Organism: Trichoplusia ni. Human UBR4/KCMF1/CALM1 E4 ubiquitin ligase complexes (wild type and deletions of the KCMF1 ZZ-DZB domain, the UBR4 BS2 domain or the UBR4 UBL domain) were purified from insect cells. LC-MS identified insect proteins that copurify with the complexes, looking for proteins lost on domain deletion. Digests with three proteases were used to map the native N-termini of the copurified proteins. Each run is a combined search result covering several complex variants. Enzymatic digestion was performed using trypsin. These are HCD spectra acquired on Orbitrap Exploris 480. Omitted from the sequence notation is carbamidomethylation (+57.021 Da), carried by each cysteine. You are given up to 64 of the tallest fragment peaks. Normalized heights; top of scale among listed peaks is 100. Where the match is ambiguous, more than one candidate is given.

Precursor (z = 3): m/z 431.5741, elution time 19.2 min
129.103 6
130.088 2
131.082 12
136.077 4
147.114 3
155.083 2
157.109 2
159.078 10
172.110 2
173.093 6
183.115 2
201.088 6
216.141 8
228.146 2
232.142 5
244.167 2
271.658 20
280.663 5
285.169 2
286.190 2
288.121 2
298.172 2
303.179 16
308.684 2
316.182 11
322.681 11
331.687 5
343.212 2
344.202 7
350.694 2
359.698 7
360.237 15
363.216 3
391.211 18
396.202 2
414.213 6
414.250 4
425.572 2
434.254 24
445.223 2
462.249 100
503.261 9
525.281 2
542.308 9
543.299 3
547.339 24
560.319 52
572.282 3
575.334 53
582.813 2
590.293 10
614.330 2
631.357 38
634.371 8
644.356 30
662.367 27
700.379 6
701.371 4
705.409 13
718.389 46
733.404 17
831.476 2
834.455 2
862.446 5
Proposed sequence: RAYALSAEAGRK - 0.99
Mods: none; Formula: C55H93N19O17; Monoisotopic mass: 1291.6997 Da; Share of listed intensity explained: 89%; Bond coverage: 9 of 11; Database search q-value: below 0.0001; Source protein: Protein PTCD3 homolog, mitochondrial-like (LOC113508484, A0A7E5X4M0); Location: 86-97; Observed mass: 1291.700 Da
Identified fragments:
y1	147.114
y3	360.237
y4++	216.141
y5	560.319
y5++	280.663
y6	631.357
y6++	316.182
y7	718.389
y7++	359.698
y8	831.476
b2	228.146
b3	391.211
b4	462.249
b5	575.334
b6	662.367
b6++	331.687
b7	733.404
b8	862.446
y1-H2O	129.103
y1-NH3	130.088
y2-NH3	286.190
y3-NH3	343.212
y3-NH3++	172.110
y4-NH3	414.250
y5-H2O	542.308
y5-H2O++	271.658
y6-NH3	614.330
y7-H2O	700.379
y7-H2O++	350.694
b4-NH3	445.223
b6-H2O	644.356
b6-H2O++	322.681
a3	363.216
a4	434.254
a5	547.339
a6	634.371
a7	705.409
a8	834.455
parent-H2O+++	425.572
SA-CO internal	131.082
SA internal	159.078
AE-CO internal	173.093
AE internal	201.088
AGR internal	285.169
SAE internal	288.121
EAGR internal	414.213
imm(Y)	136.077